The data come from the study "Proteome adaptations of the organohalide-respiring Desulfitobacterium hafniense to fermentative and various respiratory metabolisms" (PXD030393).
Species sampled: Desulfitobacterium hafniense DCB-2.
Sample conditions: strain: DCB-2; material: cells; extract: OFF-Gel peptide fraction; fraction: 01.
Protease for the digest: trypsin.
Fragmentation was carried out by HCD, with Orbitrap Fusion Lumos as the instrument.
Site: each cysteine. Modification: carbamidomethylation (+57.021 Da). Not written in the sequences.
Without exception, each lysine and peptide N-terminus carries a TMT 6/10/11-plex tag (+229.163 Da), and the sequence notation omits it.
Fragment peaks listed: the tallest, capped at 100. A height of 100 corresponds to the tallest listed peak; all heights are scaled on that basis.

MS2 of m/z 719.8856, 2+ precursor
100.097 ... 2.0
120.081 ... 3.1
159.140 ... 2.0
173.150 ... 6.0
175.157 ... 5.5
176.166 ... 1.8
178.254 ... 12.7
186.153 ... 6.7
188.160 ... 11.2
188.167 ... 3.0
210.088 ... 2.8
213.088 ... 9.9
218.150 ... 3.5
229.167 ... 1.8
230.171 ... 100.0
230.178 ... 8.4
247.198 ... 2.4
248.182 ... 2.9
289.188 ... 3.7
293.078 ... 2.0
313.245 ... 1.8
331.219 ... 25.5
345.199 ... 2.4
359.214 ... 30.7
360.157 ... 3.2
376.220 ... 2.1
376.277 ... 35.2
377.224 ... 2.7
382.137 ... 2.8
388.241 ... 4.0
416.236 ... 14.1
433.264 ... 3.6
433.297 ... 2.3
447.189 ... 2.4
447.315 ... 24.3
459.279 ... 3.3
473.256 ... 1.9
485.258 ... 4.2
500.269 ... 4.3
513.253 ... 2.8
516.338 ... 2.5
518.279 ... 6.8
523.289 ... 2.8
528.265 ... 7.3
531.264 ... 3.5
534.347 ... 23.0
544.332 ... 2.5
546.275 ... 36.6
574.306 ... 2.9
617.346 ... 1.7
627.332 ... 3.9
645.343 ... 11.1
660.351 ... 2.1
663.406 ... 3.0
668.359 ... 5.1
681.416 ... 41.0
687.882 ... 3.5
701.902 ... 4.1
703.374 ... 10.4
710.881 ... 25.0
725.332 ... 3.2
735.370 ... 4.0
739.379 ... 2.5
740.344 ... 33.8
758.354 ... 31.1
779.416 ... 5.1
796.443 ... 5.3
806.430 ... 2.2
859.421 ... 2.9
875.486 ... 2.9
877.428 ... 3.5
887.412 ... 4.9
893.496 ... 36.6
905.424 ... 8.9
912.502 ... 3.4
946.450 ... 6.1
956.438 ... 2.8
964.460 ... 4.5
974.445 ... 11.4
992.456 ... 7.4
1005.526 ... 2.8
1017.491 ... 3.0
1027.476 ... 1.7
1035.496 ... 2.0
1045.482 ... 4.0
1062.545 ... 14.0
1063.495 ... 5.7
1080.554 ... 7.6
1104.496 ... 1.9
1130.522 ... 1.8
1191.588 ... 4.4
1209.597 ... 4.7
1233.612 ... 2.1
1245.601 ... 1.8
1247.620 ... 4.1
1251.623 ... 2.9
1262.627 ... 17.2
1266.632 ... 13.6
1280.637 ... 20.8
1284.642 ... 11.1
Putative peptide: unidentified
Observed mass: 1437.757 Da